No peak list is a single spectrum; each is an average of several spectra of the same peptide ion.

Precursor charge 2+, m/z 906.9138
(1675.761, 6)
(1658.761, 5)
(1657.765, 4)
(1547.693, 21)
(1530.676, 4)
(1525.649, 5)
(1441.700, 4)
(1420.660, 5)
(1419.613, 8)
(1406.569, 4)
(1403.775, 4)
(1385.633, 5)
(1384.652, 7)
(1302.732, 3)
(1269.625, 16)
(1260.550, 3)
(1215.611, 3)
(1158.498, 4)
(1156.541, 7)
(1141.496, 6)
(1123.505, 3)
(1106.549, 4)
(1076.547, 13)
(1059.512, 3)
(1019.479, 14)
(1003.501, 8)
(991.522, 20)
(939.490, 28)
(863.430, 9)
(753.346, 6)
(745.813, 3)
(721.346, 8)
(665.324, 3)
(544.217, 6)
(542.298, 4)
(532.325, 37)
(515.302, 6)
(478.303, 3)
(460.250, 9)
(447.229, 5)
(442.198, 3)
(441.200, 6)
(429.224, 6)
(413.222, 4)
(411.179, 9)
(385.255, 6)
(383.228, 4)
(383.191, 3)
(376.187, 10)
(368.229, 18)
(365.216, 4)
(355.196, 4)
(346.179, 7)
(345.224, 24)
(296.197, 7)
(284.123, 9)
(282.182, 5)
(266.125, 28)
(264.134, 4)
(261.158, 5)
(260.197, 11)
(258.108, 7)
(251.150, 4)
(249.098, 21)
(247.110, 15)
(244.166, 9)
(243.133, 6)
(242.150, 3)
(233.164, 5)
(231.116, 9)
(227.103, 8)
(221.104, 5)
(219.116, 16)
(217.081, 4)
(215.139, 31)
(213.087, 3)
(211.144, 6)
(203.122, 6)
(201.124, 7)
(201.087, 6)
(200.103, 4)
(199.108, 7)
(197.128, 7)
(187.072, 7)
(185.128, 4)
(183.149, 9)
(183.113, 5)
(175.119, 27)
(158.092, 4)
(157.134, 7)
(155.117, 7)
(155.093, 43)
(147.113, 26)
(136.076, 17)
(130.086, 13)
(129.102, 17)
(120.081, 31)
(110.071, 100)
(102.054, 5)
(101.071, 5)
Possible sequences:
1. HQYDYDAATVYGFLK with a sodium ion in place of a proton (+21.982 Da) (unlocalised)	confident
Protein match: Xylose isomerase (xylA, P00944); Protein positions: 241-255
Fragment annotation: 147.113 is y1 +K; 260.197 is y2 +L; 1106.549 is y10; 1269.625 is y11 +Y; 1384.652 is y12 +D; 1547.693 is y13 +Y; 1675.761 is y14 +Q; 266.125 is b2 +HQ; 544.217 is b4 +YD; 1406.569 is b12; 129.102 is y1-H2O; 130.086 is y1-NH3; 1530.676 is y13-NH3; 1657.765 is y14-H2O; 1658.761 is y14-NH3; 249.098 is b2-NH3; 411.179 is b3-H2O; 101.071 is Imm-Q; 110.071 is Imm-H; 120.081 is Imm-F; 136.076 is Imm-Y; 1385.633 is y12+i

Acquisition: Species: Escherichia coli. The experiment used HCD for fragmentation.